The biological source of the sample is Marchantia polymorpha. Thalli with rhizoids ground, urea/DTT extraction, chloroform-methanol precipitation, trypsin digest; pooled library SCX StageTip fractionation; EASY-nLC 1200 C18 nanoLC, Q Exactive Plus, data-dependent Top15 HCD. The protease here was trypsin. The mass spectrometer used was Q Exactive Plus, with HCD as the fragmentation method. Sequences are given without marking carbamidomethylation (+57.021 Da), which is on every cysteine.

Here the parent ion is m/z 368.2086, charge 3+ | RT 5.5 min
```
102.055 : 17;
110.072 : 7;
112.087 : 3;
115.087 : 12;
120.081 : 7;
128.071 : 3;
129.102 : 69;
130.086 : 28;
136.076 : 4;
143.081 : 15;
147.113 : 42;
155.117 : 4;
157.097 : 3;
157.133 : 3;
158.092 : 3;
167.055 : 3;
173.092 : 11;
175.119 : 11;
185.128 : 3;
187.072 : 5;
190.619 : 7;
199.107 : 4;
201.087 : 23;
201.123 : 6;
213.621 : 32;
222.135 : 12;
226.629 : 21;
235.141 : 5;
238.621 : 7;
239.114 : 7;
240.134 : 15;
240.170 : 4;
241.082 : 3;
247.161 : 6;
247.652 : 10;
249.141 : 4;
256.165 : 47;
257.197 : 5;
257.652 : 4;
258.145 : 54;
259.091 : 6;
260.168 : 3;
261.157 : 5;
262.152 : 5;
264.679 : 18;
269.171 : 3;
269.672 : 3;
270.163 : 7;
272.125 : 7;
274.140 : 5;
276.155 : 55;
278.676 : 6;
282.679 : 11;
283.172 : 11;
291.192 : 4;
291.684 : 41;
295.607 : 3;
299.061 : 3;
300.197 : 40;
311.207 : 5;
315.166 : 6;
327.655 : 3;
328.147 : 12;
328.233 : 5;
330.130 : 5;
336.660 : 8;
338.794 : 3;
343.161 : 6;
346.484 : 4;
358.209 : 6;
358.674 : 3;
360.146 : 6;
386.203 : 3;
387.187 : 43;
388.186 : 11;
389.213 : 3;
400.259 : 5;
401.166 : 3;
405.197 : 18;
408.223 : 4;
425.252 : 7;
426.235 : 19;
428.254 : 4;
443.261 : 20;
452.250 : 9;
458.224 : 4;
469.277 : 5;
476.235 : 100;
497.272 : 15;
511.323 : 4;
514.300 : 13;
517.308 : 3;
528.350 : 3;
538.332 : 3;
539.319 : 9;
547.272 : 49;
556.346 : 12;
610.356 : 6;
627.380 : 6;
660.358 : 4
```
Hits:
1. KKADLAAEEK | very high
Molecular formula: C47H83N13O17 | Calculated monoisotopic mass: 1101.6030 Da | Species: Marchantia polymorpha | Precursor neutral mass: 1101.604 Da | Order not fixed by the main ion series: none
Annotation: 147.113 = y1+, 276.155 = y2+, 405.197 = y3+, 476.235 = y4+, 238.621 = y4++, 547.272 = y5+, 274.140 = y5++, 660.358 = y6+, 257.197 = b2+, 129.102 = b2++, 328.233 = b3+, 443.261 = b4+, 222.135 = b4++, 556.346 = b5+, 278.676 = b5++, 627.380 = b6+, 130.086 = y1-NH3+, 258.145 = y2-H2O+, 387.187 = y3-H2O+, 458.224 = y4-H2O+, 240.170 = b2-NH3+, 311.207 = b3-NH3+, 425.252 = b4-H2O+, 426.235 = b4-NH3+, 213.621 = b4-NH3++, 538.332 = b5-H2O+, 539.319 = b5-NH3+, 269.672 = b5-H2O++, 270.163 = b5-NH3++, 610.356 = b6-NH3+, 528.350 = a5+, 115.087 = internal-AA-CO, 143.081 = internal-AA, 157.133 = internal-LA-CO, 173.092 = internal-AE-CO, 185.128 = internal-LA, 187.072 = internal-AD, 201.087 = internal-AE, 241.082 = internal-EE-H2O, 256.165 = internal-LAA, 259.091 = internal-EE, 272.125 = internal-AAE, 315.166 = internal-KAD, 330.130 = internal-AEE, 401.166 = internal-AAEE, 428.254 = internal-KADL, 102.055 = imm E